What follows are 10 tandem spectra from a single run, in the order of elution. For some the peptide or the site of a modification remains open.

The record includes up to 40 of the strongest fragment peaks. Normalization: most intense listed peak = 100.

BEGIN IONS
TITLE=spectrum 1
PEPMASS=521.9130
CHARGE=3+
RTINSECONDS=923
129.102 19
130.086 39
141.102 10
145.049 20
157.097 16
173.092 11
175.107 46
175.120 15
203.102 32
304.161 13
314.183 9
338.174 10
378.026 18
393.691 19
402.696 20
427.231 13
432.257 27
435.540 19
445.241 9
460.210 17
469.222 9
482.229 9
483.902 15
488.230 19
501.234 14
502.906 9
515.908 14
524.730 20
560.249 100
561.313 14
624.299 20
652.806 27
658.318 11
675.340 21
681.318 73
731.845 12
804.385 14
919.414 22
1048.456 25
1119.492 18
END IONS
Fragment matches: [(175.12, "y1"), (304.16, "y2"), (432.26, "y3"), (675.34, "y5"), (338.17, "y5^2+"), (804.39, "y6"), (402.70, "y6^2+"), (919.41, "y7"), (460.21, "y7^2+"), (1048.46, "y8"), (524.73, "y8^2+"), (1119.49, "y9"), (560.25, "y9^2+"), (681.32, "y10^2+"), (731.85, "y11^2+"), (488.23, "y11^3+"), (203.10, "b2"), (445.24, "b3"), (658.32, "y5-NH3"), (393.69, "y6-H2O^2+"), (427.23, "b3-H2O"), (175.11, "a2"), (515.91, "p-H2O^3+"), (314.18, "int. K[+114.0429]A"), (501.23, "int. ENEK")]
Proposed peptides: {"TTK[+114.0429]AEDENEKER": "99%"}
Mods: a diglycine remnant of ubiquitin on K3
Formula: C61H102N20O28
Protein match: Proteasome adapter and scaffold protein ECM29 (Ecpas, Q6PDI5)
Stretches of unproven order: N8-E9

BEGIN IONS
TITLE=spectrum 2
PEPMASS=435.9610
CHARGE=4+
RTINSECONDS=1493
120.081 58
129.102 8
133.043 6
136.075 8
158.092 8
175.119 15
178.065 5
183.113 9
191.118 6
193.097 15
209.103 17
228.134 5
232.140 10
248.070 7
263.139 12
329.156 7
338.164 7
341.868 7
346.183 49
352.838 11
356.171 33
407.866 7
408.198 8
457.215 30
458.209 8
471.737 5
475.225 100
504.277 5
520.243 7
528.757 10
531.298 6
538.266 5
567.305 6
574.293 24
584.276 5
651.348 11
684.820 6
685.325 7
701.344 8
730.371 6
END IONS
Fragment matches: [(175.12, "y1"), (232.14, "y2"), (346.18, "y3"), (475.23, "y4"), (574.29, "y5"), (356.17, "b3"), (520.24, "b8^2+"), (584.28, "b9^2+"), (158.09, "y1-NH3"), (329.16, "y3-NH3"), (457.22, "y4-H2O"), (685.33, "y6-NH3"), (684.82, "y11-NH3^2+"), (338.16, "b3-H2O"), (191.12, "a2"), (209.10, "int. AH"), (228.13, "int. QV"), (248.07, "int. SC[+57.0215]"), (120.08, "imm F"), (133.04, "imm C(cam)")]
Proposed peptides: {"FAHPPK[+114.0429]SC[+57.0215]QVENGR": "99%"}
Mods: a diglycine remnant of ubiquitin on K6 and carbamidomethylation on C8
Formula: C73H113N25O23S
Protein match: Muscleblind-like protein 2 (Mbnl2, Q8C181)
Stretches of unproven order: F1-H3, P4-C8

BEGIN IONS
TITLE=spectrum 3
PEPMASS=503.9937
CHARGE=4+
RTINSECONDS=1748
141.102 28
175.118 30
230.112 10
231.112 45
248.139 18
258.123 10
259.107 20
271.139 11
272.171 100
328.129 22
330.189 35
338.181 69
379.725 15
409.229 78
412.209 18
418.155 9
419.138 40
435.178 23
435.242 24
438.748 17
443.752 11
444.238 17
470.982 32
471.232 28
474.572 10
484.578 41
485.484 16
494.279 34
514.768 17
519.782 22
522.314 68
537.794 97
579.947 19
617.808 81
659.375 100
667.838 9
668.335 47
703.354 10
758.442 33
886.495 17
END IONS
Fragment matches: [(175.12, "y1"), (272.17, "y2"), (409.23, "y3"), (522.31, "y4"), (659.38, "y5"), (330.19, "y5^2+"), (758.44, "y6"), (379.73, "y6^2+"), (886.50, "y7"), (443.75, "y7^2+"), (494.28, "y8^2+"), (537.79, "y9^2+"), (617.81, "y10^2+"), (412.21, "y10^3+"), (668.34, "y11^2+"), (579.95, "y13^3+"), (435.24, "y7-NH3^2+"), (258.12, "b2-H2O"), (259.11, "b2-NH3"), (418.16, "b3-H2O"), (419.14, "b3-NH3"), (248.14, "a2"), (230.11, "int. TQ")]
Proposed peptides: {"QFC[+57.0215]K[+114.0429]TC[+57.0215]STQVHLHPR": "99%"}
Mods: carbamidomethylation on C3, a diglycine remnant of ubiquitin on K4 and carbamidomethylation on C6
Formula: C84H133N29O25S2
Protein match: Ubiquitin carboxyl-terminal hydrolase CYLD (Cyld, Q80TQ2)
Stretches of unproven order: Q1-F2, C3-K4

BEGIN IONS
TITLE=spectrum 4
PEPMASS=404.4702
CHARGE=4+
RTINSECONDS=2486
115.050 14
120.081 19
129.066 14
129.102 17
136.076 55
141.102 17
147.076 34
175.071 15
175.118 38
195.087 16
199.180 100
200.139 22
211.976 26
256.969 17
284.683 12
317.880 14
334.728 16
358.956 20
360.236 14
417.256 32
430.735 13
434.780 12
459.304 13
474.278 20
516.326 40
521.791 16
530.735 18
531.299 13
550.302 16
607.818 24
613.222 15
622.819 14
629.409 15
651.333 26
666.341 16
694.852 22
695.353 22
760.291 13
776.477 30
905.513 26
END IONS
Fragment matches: [(175.12, "y1"), (417.26, "y2"), (516.33, "y3"), (629.41, "y4"), (776.48, "y5"), (905.51, "y6"), (521.79, "y7^2+"), (550.30, "y8^2+"), (607.82, "y9^2+"), (651.33, "y10^2+"), (694.85, "y11^2+"), (199.18, "a2"), (147.08, "int. SS-CO"), (175.07, "int. SS"), (195.09, "int. GH"), (120.08, "imm F"), (695.35, "y11^2+ isotope")]
Proposed peptides: {"LISSDGHEFIVK[+114.0429]R": "99%"}
Mods: a diglycine remnant of ubiquitin on K12
Formula: C71H115N21O22
Protein match: Elongin-C (Eloc, P83940)
Stretches of unproven order: none

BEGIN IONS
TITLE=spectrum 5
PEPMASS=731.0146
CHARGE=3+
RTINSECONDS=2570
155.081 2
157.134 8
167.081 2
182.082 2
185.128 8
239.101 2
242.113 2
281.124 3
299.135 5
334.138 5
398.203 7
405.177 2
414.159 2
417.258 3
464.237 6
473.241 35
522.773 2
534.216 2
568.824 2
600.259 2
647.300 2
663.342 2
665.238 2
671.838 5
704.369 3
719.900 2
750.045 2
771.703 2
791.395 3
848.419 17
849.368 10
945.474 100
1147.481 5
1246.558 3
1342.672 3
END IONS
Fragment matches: [(417.26, "y2"), (704.37, "y5"), (791.40, "y6"), (848.42, "y7"), (945.47, "y8"), (473.24, "y8^2+"), (522.77, "y9^2+"), (1342.67, "y12"), (671.84, "y12^2+"), (185.13, "b2"), (647.30, "b6"), (849.37, "b8"), (1147.48, "b11"), (1246.56, "b12"), (464.24, "y8-H2O^2+"), (157.13, "a2"), (155.08, "int. PG"), (242.11, "int. PGS"), (281.12, "int. PSN-H2O"), (299.14, "int. PSN"), (334.14, "int. AFD"), (398.20, "int. PSNV"), (405.18, "int. AFDA"), (414.16, "int. DPSN")]
Proposed peptides: {"IAFDAESDPSNVPGSGTEK[+114.0429]R": "90%"}
Mods: a diglycine remnant of ubiquitin on K19
Formula: C91H143N27O36
Protein match: Engulfment and cell motility protein 2 (Elmo2, Q8BHL5)
Stretches of unproven order: I1-A2, F3-E6, S7-D8, P9-N11, G16-E18, K19-R20

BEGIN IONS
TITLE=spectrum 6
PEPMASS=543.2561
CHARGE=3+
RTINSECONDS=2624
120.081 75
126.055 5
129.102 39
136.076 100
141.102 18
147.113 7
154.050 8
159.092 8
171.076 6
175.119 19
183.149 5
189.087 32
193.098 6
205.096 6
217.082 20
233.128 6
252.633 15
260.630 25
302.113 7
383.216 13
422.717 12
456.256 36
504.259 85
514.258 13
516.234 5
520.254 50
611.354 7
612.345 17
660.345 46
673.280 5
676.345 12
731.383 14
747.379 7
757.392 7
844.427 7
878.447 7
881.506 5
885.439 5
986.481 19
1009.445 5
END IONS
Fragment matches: [(175.12, "y1"), (504.26, "y4"), (252.63, "y4^2+"), (660.35, "y6"), (731.38, "y7"), (878.45, "y8"), (217.08, "b2"), (516.23, "b4"), (189.09, "a2"), (120.08, "imm F")]
Proposed peptides: {"SEGK[+114.0429]SM[+15.9949]FAGVPTMR": "95%"}
Mods: a diglycine remnant of ubiquitin on K4 and oxidation on M6
Formula: C67H110N20O23S2
Protein match: Surfeit locus protein 4 (Surf4, Q64310)
Stretches of unproven order: S1-E2, G3-K4, S5-M6, G9-V10, P11-M13

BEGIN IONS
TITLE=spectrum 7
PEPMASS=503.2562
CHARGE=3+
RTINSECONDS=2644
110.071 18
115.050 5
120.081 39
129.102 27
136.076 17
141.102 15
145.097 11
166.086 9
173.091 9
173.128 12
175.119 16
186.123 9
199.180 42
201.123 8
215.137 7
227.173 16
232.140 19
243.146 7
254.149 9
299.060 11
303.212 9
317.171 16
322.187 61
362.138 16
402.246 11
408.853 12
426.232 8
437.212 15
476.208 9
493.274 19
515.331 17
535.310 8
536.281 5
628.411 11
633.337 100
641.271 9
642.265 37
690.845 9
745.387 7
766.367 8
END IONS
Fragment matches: [(175.12, "y1"), (322.19, "y2"), (437.21, "y3"), (536.28, "y4"), (633.34, "y5"), (317.17, "y5^2+"), (173.09, "b2"), (254.15, "b3-H2O"), (145.10, "a2"), (173.13, "int. TV-CO"), (201.12, "int. TV"), (362.14, "int. VM[+15.9949]D"), (120.08, "imm F")]
Proposed peptides: {"ATVM[+15.9949]DVK[+114.0429]PVDFR": "99%"}
Mods: oxidation on M4 and a diglycine remnant of ubiquitin on K7
Formula: C65H106N18O21S
Protein match: Replication protein A 70 kDa DNA-binding subunit (Rpa1, Q8VEE4)
Stretches of unproven order: A1-T2, V3-K7

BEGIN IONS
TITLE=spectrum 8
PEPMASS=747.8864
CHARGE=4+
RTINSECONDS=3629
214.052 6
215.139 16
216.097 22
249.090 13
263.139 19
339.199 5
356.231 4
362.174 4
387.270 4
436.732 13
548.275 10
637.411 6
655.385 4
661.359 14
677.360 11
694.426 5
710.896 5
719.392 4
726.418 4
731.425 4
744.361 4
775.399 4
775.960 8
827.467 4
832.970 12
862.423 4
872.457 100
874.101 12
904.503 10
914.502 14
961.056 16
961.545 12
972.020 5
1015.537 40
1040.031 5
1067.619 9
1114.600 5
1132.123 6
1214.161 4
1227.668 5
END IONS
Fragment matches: [(548.28, "y5"), (661.36, "y6"), (775.40, "y7"), (872.46, "y8"), (436.73, "y8^2+"), (1114.60, "y9"), (1227.67, "y10"), (904.50, "y15^2+"), (961.06, "y16^2+"), (1132.12, "y19^2+"), (216.10, "b2"), (215.14, "int. IT"), (339.20, "int. PLQ"), (694.43, "int. PLQLK[+114.0429]")]
Proposed peptides: {"NTAEM[+15.9949]YDNILNKPLQLK[+114.0429]PNITNSAR": "80%", "NTAEM[+15.9949]YDNILNK[+114.0429]PLQLKPNITNSAR": "10%"}
The doubt is over which residue is modified.
Protein match: Serine/threonine-protein kinase Sgk1 (Sgk1, Q9WVC6)

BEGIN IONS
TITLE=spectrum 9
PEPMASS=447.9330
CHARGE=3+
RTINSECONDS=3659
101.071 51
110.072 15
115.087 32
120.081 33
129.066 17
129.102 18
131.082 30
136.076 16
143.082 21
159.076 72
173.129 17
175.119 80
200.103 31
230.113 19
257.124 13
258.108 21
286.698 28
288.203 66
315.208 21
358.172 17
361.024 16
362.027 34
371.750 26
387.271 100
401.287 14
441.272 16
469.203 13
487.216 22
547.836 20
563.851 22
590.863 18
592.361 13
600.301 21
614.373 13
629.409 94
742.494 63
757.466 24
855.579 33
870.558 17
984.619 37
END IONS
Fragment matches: [(175.12, "y1"), (288.20, "y2"), (387.27, "y3"), (629.41, "y4"), (315.21, "y4^2+"), (742.49, "y5"), (371.75, "y5^2+"), (855.58, "y6"), (984.62, "y7"), (592.36, "y9^2+"), (159.08, "b2"), (230.11, "b3"), (358.17, "b4"), (487.22, "b5"), (600.30, "b6"), (547.84, "y8-H2O^2+"), (469.20, "b5-H2O"), (131.08, "a2"), (129.07, "int. GA"), (200.10, "int. AQ"), (257.12, "int. GAQ"), (258.11, "int. QE"), (101.07, "imm Q")]
Proposed peptides: {"TGAQELLK[+114.0429]VLR": "99%"}
Mods: a diglycine remnant of ubiquitin on K8
Formula: C58H104N18O18
Protein match: Gelsolin (Gsn, P13020)
Stretches of unproven order: T1-G2

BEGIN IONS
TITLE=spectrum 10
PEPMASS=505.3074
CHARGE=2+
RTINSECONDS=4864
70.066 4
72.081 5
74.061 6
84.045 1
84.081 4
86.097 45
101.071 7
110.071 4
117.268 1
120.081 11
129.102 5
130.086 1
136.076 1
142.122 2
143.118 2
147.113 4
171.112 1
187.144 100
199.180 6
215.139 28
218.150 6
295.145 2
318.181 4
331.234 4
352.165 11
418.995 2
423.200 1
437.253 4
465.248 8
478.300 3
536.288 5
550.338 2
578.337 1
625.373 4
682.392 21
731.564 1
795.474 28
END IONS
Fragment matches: [(147.11, "y1"), (218.15, "y2"), (331.23, "y3"), (478.30, "y4"), (625.37, "y5"), (682.39, "y6"), (795.47, "y7"), (215.14, "b2"), (129.10, "y1-H2O"), (130.09, "y1-NH3"), (74.06, "a1"), (187.14, "a2"), (143.12, "int. IG-CO"), (171.11, "int. IG"), (295.15, "int. FF"), (318.18, "int. IGF"), (352.17, "int. GFF"), (465.25, "int. IGFF"), (84.08, "imm K-NH3"), (86.10, "imm L/I"), (120.08, "imm F")]
Proposed peptides: {"TLIGFFLAK": "99%"}
Mods: none
Formula: C51H80N10O11
Protein match: DNA polymerase alpha catalytic subunit (Pola1, P33609)
Stretches of unproven order: T1-L2

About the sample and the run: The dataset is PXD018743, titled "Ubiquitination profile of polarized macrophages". The sample is from Mus musculus. The study profiles protein ubiquitination in mouse macrophages polarized by different stimuli. Macrophages treated with PBS (control), LPS (pro-inflammatory) or IL-4 (alternative stimulation) were subjected to ubiquitin-remnant (K-ε-GG) peptide enrichment and label-free LC-MS/MS, one run per condition. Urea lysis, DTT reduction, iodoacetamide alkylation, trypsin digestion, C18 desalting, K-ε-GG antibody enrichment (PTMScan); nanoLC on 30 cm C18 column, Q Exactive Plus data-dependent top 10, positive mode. The sample: material: macrophages; treatment: interleukin-4; extract: K-ε-GG ubiquitin remnant peptide enrichment. The protein sample was treated with trypsin for digestion. Fragmentation type: HCD.